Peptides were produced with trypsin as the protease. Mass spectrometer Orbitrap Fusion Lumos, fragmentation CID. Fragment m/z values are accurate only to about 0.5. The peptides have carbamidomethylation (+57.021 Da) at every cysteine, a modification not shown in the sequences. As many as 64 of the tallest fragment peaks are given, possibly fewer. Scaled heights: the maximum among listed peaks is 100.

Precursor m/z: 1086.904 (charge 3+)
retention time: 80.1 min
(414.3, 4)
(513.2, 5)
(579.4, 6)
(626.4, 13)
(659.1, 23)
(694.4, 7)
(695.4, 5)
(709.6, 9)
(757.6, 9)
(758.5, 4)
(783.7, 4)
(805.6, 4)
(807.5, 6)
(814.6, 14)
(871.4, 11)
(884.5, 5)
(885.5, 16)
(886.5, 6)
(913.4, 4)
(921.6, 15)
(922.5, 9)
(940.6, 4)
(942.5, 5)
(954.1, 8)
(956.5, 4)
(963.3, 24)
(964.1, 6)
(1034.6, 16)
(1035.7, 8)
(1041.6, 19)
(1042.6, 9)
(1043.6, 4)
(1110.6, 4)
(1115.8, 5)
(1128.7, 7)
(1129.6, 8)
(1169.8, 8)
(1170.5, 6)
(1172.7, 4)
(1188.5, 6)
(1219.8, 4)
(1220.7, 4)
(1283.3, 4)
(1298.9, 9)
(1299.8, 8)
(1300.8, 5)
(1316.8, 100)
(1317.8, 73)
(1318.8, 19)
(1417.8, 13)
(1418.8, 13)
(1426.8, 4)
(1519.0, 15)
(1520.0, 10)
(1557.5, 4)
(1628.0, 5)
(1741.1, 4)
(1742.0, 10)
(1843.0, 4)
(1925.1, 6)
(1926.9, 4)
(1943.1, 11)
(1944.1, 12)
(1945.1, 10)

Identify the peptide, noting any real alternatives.
VADQVLMQGVSGITDLITTPGQINLDFADVK 99%

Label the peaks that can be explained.
513.2 b5, 579.4 y5, 626.4 b6, 659.1 y12++, 694.4 y6, 709.6 y13++, 757.6 b7, 758.5 b7 isotope, 805.6 b16-H2O++, 807.5 y7, 814.6 b16++, 871.4 b17++, 885.5 b8, 886.5 b8 isotope, 921.6 y8, 922.5 y8 isotope, 942.5 b9, 963.3 b19-H2O++, 1034.6 y9, 1035.7 y9 isotope, 1041.6 b10, 1042.6 b10 isotope, 1110.6 b11-H2O, 1128.7 b11, 1169.8 b23++, 1219.8 y11, 1220.7 y11 isotope, 1283.3 b25++, 1298.9 b13 or y12-H2O, 1316.8 y12, 1317.8 y12 isotope, 1417.8 y13, 1418.8 y13 isotope, 1519.0 y14, 1520.0 y14 isotope, 1628.0 b16, 1741.1 b17, 1843.0 y17-NH3, 1925.1 b19-H2O, 1943.1 b19, 1944.1 b19 isotope

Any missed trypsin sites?
Missed sites: 0.